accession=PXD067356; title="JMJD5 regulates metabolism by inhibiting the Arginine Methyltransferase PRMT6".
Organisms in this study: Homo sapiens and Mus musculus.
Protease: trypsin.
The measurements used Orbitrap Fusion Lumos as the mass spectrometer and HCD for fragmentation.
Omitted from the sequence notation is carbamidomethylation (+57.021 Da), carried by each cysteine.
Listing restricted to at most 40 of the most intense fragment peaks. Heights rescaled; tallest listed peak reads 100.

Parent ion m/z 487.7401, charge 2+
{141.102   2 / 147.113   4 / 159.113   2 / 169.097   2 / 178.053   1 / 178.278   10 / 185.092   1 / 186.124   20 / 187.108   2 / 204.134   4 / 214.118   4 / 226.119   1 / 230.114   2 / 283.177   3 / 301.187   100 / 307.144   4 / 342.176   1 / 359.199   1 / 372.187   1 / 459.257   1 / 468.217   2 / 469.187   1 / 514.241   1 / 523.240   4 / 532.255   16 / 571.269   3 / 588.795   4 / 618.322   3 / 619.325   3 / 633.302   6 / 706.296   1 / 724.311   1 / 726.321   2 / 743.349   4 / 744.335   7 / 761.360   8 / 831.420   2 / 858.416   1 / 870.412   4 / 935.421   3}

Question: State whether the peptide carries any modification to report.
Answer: The answer is no.

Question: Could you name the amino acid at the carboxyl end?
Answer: K (lysine).

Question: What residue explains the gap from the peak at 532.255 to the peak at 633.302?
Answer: Gap 101.047: threonine (T), residue mass 101.048.

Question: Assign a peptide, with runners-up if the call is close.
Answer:
1) NVQTPQCK (prob. 99%)

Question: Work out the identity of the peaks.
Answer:
- 147.113: y1
- 186.124: a2
- 214.118: b2
- 307.144: y2
- 342.176: b3
- 514.241: y4-H2O
- 532.255: y4
- 633.302: y5
- 743.349: y6-H2O
- 744.335: y6-NH3
- 761.360: y6

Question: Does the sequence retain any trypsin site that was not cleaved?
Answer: No site was missed.

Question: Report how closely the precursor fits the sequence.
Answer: theoretical_mz=487.7398; error=+0.5 ppm.

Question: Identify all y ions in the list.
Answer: y1, y2, y4, y5 and y6.